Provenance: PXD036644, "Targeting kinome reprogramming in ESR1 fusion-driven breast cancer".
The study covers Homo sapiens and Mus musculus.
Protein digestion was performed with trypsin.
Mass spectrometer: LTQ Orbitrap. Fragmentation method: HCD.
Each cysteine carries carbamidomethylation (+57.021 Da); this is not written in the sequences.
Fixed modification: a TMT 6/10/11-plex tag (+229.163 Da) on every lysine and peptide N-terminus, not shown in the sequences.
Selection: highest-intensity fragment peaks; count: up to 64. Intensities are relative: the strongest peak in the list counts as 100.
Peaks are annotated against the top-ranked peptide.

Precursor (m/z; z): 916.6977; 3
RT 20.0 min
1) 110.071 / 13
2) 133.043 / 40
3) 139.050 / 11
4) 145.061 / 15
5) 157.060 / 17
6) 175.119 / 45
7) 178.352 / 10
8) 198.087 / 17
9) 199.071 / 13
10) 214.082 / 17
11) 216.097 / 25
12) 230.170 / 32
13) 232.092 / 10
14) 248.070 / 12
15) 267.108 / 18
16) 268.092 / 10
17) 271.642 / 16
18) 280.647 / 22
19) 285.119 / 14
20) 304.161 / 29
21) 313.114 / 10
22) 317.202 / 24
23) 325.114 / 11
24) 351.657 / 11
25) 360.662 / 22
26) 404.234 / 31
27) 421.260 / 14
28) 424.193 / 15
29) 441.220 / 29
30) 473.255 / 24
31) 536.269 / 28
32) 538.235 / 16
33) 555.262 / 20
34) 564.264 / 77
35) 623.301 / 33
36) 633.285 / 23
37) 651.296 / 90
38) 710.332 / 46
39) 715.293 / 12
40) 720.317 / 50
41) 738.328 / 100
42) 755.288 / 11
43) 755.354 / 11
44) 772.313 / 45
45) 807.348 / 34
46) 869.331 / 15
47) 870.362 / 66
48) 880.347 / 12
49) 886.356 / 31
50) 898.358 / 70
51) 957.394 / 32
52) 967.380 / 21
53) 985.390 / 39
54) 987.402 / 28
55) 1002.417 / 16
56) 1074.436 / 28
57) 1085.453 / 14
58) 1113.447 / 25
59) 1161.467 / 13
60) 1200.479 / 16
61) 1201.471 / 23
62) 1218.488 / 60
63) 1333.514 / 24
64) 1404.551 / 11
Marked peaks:
- H immonium, 110.071
- C(cam) immonium, 133.043
- SG internal, 145.061
- y1, 175.119
- SQ-H2O internal, 198.087
- SGS-H2O internal, 214.082
- SQ internal, 216.097
- intact tag, 230.170
- SGS internal, 232.092
- SC internal, 248.070
- HE internal, 267.108
- y2, 304.161
- b1, 317.202
- b2, 404.234
- y3-NH3, 424.193
- y3, 441.220
- a3, 536.269
- y4-NH3, 538.235
- y4, 555.262
- b3, 564.264
- a4, 623.301
- b4-H2O, 633.285
- b4, 651.296
- a5, 710.332
- y5, 715.293
- b5-H2O, 720.317
- b5, 738.328
- y6-NH3, 755.288
- y6, 772.313
- y7-NH3, 869.331
- a6, 870.362
- b6-H2O, 880.347
- y7, 886.356
- b6, 898.358
- a7, 957.394
- b7-H2O, 967.380
- b7, 985.390
- y8, 987.402
- y9, 1074.436
- a8, 1085.453
- b8, 1113.447
- y10, 1161.467
- b9, 1200.479
- y11-NH3, 1201.471
- y11, 1218.488
- y12, 1333.514
- y13, 1404.551
Peptide call: SSCSSCSQSGSADGSSTNGCNHER - very strong, 99%
Chemical formula: C97[13C]4H163N36[15N]O47S3 | Theoretical neutral mass: 2747.0769 Da | Precursor mass error: -2.0 ppm | Matched intensity: 85% | Cleavages seen: 22 of 23 | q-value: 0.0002 | Protein: Small G protein signaling modulator 1 (SGSM1, Q2NKQ1) | Observed mass: 2747.071 Da | Residues whose order the peaks leave open: G10-S11